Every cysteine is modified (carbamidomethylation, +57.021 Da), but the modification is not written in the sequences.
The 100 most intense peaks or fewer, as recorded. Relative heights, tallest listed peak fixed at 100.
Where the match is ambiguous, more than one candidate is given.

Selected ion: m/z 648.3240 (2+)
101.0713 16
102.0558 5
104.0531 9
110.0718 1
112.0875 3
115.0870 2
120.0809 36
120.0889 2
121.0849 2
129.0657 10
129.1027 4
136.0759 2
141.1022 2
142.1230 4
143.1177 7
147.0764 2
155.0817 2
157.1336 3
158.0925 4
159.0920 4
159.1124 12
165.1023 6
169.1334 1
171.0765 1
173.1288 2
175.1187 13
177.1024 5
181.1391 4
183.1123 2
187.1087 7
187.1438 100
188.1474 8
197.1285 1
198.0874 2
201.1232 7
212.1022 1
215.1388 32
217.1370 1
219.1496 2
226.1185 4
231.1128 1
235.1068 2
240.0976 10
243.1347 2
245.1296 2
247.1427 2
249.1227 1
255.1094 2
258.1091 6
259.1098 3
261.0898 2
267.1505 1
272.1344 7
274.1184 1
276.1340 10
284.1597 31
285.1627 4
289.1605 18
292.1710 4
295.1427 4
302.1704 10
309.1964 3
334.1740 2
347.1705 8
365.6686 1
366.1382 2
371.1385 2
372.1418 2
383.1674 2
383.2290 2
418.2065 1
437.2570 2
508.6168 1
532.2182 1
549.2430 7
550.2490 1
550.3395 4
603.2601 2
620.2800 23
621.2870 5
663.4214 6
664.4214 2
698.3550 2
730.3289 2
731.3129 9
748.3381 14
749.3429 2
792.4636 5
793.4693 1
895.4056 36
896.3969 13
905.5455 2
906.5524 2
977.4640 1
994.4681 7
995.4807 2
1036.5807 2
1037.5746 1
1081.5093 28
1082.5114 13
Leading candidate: TLSVFQAMENR (confidence 99%)
Modified residues: none
Chemical formula: C55H90N16O18S
Error: -0.4 ppm
Share of listed intensity explained: 75%
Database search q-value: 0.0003
Protein's organism: Homo sapiens
Precursor neutral mass: 1294.633 Da
Peak labels: 175.1187 y1 | 289.1605 y2 | 418.2065 y3 | 549.2430 y4 | 620.2800 y5 | 748.3381 y6 | 895.4056 y7 | 994.4681 y8 | 1081.5093 y9 | 215.1388 b2 | 302.1704 b3 | 158.0925 y1-NH3 | 272.1344 y2-NH3 | 532.2182 y4-NH3 | 730.3289 y6-H2O | 731.3129 y6-NH3 | 365.6686 y6-H2O(2+) | 197.1285 b2-H2O | 284.1597 b3-H2O | 383.2290 b4-H2O | 187.1438 a2 | 159.1124 int(SV-CO) | 173.1288 int(LS-CO) | 183.1123 int(LS-H2O) | 187.1087 int(SV) | 201.1232 int(LS) | 219.1496 int(VF-CO) | 247.1427 int(VF) | 261.0898 int(ME) | 276.1340 int(FQ) | 334.1740 int(SVF) | 347.1705 int(FQA) | 101.0713 imm. Q | 102.0558 imm. E | 104.0531 imm. M | 112.0875 imm. R-NH3 | 120.0809 imm. F | 121.0849 imm. F isotope | 188.1474 a2 isotope | 285.1627 b3-H2O isotope | 550.2490 y4 isotope | 621.2870 y5 isotope | 749.3429 y6 isotope | 1082.5114 y9 isotope

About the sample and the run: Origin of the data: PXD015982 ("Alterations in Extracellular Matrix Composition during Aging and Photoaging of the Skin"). Organism: Homo sapiens. Experimental condition: material: skin, inner arm (sun-protected). Proteins were cut into peptides with trypsin. Instrument = LTQ Orbitrap Velos.